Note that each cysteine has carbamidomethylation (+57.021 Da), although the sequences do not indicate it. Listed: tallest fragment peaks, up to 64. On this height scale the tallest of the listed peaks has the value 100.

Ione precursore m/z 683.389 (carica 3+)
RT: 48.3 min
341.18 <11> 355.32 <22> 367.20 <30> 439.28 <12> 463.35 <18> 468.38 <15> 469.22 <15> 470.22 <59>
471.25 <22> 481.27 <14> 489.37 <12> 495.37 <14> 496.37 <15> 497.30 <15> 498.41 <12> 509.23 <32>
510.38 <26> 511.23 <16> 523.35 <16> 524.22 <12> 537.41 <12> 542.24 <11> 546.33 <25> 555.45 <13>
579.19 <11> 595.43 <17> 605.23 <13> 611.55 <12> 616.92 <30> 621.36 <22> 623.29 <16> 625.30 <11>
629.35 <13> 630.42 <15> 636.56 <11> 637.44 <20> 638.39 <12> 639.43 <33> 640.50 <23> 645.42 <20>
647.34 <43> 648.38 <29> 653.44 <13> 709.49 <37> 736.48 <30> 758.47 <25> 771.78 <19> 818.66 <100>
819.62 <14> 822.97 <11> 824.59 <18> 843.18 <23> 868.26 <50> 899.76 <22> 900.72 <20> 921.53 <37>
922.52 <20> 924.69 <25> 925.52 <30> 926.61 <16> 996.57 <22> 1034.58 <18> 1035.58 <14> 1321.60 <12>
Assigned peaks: 818.66: y14++, 470.22: b8++, 868.26: y15++, 921.53: b8-H2O, 709.49: y6, 925.52: y8, 616.92: y16+++, 924.69: y16++, 546.33: y5, 758.47: b7-H2O, 996.57: y9, 355.32: y6++, 645.42: b6-H2O, 922.52: b8-H2O M+1, 824.59: y7, 926.61: y8 M+1, 555.45: y10++, 489.37: y4, 579.19: y15+++
Assignment: EALVHIIYLATDYGTIKK [99%]
Modified residues: none
Calculated monoisotopic mass: 2047.1354 Da
Intensity explained: 42%
Backbone bonds with an ion: 10 of 17
Measured neutral mass: 2047.145 Da
Residues the ladder does not order: E1-A2, H5-Y8, T15-K18

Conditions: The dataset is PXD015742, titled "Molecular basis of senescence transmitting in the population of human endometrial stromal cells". Taxonomy: Homo sapiens. Conditions of this sample: strain: endometrial stromal cells from menstrual blood; material: conditioned medium (secretome); treatment: sublethal H2O2 oxidative stress (senescent); time: 7 days after oxidative stress; medium: serum-free DMEM/F12, 16 h conditioning. The protease here was trypsin. These spectra were measured on LTQ Orbitrap Velos. Fragments were measured at unit resolution, so match them within 0.5 m/z.